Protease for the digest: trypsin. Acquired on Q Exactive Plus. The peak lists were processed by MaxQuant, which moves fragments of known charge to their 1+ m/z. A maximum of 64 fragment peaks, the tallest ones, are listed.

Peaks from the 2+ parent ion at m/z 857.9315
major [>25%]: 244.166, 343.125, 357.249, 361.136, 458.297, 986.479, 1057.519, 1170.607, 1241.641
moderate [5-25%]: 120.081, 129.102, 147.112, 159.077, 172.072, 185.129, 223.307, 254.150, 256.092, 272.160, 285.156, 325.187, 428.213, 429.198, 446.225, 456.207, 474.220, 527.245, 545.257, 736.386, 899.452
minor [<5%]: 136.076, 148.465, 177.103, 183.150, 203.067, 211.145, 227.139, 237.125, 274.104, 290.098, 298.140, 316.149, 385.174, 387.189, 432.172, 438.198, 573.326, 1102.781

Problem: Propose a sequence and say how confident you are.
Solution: ASDSIALASYYDTPIK [99%]

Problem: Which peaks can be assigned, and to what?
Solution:
m/z 1241.64: y11
m/z 1057.52: y9
m/z 986.48: y8
m/z 1170.61: y10
m/z 357.25: y3
m/z 343.13: b4-H2O
m/z 458.30: y4
m/z 361.14: b4
m/z 474.22: b5
m/z 899.45: y7
m/z 254.15: int. SIA-H2O
m/z 147.11: y1
m/z 456.21: b5-H2O
m/z 256.09: b3-H2O
m/z 545.26: b6
m/z 129.10: y1-H2O
m/z 446.23: a5
m/z 272.16: int. SIA
m/z 527.25: b6-H2O
m/z 736.39: y6
m/z 159.08: b2
m/z 185.13: int. IA
m/z 136.08: Imm-Y
m/z 274.10: b3
m/z 316.15: int. DSI
m/z 211.15: int. PI
m/z 387.19: int. DSIA
m/z 573.33: y5
m/z 203.07: int. SD
m/z 290.10: int. SDS
m/z 298.14: int. DSI-H2O
m/z 183.15: int. PI-CO